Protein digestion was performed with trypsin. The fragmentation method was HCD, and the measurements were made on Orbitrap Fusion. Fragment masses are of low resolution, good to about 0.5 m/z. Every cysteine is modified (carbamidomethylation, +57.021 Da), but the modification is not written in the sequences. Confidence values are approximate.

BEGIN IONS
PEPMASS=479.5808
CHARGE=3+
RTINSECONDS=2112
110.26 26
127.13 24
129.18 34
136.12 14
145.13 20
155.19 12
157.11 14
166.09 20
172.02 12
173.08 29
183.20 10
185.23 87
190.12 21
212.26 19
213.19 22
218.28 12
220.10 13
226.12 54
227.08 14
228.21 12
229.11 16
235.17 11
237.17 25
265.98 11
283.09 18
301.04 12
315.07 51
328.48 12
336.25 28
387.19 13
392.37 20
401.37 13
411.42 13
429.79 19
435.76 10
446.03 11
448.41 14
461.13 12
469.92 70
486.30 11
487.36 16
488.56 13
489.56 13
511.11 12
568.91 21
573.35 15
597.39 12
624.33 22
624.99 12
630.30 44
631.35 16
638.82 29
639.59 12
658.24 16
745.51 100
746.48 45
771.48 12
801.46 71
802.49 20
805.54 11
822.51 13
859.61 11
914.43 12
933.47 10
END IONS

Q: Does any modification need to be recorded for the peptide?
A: No modification to report.

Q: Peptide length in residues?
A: The peptide is 13 residues long.

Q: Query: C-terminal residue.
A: Alanine (A)

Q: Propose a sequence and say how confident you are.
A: DGQVVHPNFQPKA - 98%

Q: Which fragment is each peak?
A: 145.13: a2, 173.08: b2, 218.28: y2, 283.09: b3-H2O, 301.04: b3, 315.07: y3, 401.37: y7++, 469.92: y8++, 568.91: y10++, 573.35: y5-NH3, 801.46: y7, 802.49: y7 isotope

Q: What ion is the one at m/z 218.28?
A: m/z 218.28 represents y2, namely the last 2 residues (KA), charge 1+.

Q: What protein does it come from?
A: NAD(P) transhydrogenase subunit alpha part 1 (BK022_05945, A0A1S1P313), residues 367 to 379 (other genes whose proteins hold it: 1).

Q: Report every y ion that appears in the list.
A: y2, y3, y7, y8 and y10.